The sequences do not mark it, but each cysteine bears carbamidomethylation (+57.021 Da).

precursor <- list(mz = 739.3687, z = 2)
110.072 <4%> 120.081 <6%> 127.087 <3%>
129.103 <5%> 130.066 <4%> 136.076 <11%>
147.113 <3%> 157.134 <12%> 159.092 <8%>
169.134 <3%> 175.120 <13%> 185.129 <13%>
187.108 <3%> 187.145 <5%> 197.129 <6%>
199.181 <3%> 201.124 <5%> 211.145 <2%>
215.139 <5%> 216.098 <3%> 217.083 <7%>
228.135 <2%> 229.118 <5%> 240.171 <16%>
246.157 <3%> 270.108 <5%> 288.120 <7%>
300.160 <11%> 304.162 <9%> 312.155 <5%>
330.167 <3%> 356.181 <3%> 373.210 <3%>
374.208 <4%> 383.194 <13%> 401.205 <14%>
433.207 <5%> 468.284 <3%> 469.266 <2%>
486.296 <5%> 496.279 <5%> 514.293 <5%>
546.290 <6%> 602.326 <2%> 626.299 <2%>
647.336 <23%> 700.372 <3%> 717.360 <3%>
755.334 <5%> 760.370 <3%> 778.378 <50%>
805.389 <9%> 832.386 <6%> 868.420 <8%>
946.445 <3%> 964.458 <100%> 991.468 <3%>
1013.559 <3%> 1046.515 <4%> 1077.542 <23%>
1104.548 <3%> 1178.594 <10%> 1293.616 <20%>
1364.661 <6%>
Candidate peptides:
  LADTLWMTIEER (confident)
Mass error: -3.7 ppm
Matched intensity: 74%
Bond coverage: 11 of 11
Protein match: Iron-sulfur cluster assembly protein CyaY (cyaY, A0A7H8UAN3)
Observed mass: 1476.723 Da
Assigned peaks: 157.134 = a2 | 159.092 = W immonium | 175.120 = y1 | 185.129 = b2 | 187.145 = internal TL-CO | 197.129 = internal TL-H2O | 215.139 = internal TL | 217.083 = internal DT | 270.108 = internal ADT-H2O | 288.120 = internal ADT | 300.160 = b3 | 304.162 = y2 | 312.155 = internal DTL-H2O | 330.167 = internal DTL | 373.210 = a4 | 383.194 = b4-H2O | 401.205 = b4 | 433.207 = y3 | 486.296 = a5 | 496.279 = b5-H2O | 514.293 = b5 | 546.290 = y4 | 647.336 = y5 | 700.372 = b6 | 760.370 = y6-H2O | 778.378 = y6 | 946.445 = y7-H2O | 964.458 = y7 | 1077.542 = y8 | 1178.594 = y9 | 1293.616 = y10 | 1364.661 = y11

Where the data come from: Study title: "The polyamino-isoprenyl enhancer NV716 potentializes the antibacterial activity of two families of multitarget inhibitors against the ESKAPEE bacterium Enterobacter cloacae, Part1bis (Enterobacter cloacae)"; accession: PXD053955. Sample organism: Enterobacter cloacae. Sample details: strain: ATCC 23355; material: cell lysate; extract: streptavidin enrichment of click-labelled proteins. Proteolysis was carried out with trypsin. MS used: Q Exactive Plus. Note that fragments of known charge are reported as if singly charged.